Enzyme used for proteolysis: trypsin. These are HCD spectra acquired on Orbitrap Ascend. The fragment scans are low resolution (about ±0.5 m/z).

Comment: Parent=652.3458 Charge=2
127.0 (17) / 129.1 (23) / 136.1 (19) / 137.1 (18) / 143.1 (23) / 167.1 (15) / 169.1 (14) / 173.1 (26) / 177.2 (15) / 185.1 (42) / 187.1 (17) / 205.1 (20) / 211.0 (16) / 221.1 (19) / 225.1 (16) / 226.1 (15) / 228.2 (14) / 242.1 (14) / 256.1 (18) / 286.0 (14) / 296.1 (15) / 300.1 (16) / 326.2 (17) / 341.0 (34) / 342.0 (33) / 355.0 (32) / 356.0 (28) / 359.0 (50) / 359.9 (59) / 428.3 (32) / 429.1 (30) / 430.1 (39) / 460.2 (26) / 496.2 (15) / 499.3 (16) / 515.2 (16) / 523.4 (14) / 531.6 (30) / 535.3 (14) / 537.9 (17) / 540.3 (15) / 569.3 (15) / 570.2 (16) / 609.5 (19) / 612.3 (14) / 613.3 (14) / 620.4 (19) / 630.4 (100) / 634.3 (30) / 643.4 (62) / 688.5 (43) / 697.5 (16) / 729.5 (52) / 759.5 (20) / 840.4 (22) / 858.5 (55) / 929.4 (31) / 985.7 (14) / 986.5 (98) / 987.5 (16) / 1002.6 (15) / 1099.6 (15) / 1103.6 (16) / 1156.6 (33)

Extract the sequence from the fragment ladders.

Precursor m/z 652.3458, charge 2+, neutral mass 1302.677 Da.

Reading from the C-terminal end, the y series starts at water plus a proton (19.018):
y 185.1: +166.1 = a gap that this step does not resolve
y 460.2: +275.1 = maybe C(+57.02) + D, or F + K/Q, or K/Q + M(+15.99); order not shown
y 630.4: +170.2 = maybe A + V, or G + L/I; order not shown
y 729.5: +99.1 = V
y 858.5: +129.0 = E
y 929.4: +70.9 = A
y 986.5: +57.1 = G
y 1099.6: +113.1 = L/I
y 1156.6: +57.0 = G
Remaining mass between the last y ion and MH+: 147.1 = F

Combined: FGLGAEV[gap 170.2][gap 275.1][gap 166.1]. These steps give only the mass of each gap. Any L could be I.

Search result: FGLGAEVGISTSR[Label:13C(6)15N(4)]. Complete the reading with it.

- GI: calculated 170.106, observed 170.2
- STS: calculated 275.112, observed 275.1
- R[Label:13C(6)15N(4)]: calculated 166.109, observed 166.1
Total: 1302.681 Da calculated, 1302.677 Da from the precursor.

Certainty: 0.99
Explained peaks: y1-18 at 167.1, a2 at 177.2, y1 at 185.1, b2-18 at 187.1, b2 at 205.1, b3-18 at 300.1, b5-18 at 428.3, y8(2+) at 430.1, y4 at 460.2, y6-17 at 613.3, y6 at 630.4, p-18(2+) at 643.4, y7 at 729.5, y8-18 at 840.4, y8 at 858.5, y9 at 929.4, y10 at 986.5, y10+i at 987.5, y11 at 1099.6, y12 at 1156.6